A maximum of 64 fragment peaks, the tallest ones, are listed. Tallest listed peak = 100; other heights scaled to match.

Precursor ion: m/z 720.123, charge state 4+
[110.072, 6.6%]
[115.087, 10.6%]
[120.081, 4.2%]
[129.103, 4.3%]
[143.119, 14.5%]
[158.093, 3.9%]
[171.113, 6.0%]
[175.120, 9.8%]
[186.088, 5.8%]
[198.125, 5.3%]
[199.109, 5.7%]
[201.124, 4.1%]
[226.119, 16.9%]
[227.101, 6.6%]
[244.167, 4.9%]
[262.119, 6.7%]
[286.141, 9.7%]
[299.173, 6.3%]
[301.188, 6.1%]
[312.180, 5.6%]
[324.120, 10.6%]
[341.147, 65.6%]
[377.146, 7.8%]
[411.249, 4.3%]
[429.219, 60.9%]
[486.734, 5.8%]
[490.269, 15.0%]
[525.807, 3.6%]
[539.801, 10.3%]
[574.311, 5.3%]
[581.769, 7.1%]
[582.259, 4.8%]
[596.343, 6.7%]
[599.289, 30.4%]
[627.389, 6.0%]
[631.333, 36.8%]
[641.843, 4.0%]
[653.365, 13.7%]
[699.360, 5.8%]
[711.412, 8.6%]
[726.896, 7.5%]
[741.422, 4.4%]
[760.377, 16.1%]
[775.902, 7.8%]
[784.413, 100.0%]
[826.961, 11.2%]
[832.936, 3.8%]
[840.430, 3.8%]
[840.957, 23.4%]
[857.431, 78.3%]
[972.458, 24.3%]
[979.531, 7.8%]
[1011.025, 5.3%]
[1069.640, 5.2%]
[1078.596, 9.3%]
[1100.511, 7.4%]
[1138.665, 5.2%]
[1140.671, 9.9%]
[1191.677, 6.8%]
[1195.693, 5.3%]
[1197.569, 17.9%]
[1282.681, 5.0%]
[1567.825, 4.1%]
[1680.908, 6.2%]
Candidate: GLDIDKVTHVINFDIPQDPEGYVHR (0.99)
Modified residues: none
Formula: C129H197N35O40
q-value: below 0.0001
Protein's organism: Acididesulfobacillus acetoxydans
Observed mass: 2876.463 Da
Matched peaks:
110.07  imm H
120.08  imm F
143.12  a2
158.09  y1-17
171.11  b2
175.12  y1
198.13  internal-PQ-28
199.11  internal-PE-28
201.12  internal-VT
226.12  internal-PQ
227.10  internal-PE
262.12  internal-NF
286.14  b3
312.18  y2
341.15  internal-PQD
377.15  internal-NFD
411.25  y3
429.22  y7(2+)
486.73  y8(2+)
490.27  b9(2+)
539.80  b10(2+)
574.31  y4
596.34  b11(2+)
599.29  y10(2+)
631.33  y5
653.37  b12(2+)
726.90  b13(2+)
741.42  b7
760.38  y6
775.90  b14-17(2+)
784.41  b14(2+)
840.96  b15(2+)
857.43  y7
972.46  y8
979.53  b9
1011.03  b18(2+)
1078.60  b10
1100.51  y9
1191.68  b11
1197.57  y10
1567.83  b14
1680.91  b15

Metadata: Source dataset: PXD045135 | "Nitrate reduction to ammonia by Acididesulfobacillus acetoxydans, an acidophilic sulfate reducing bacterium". Species: Acididesulfobacillus acetoxydans. Recorded for this sample: strain: DSM 29876; material: cells; medium: anoxic basal medium with glycerol and yeast extract; time: mid-exponential phase; treatment: sulfate as electron acceptor (20 mM sulfate). Cleavage enzyme: trypsin. Instrument: Orbitrap Exploris 480 (fragmentation by HCD).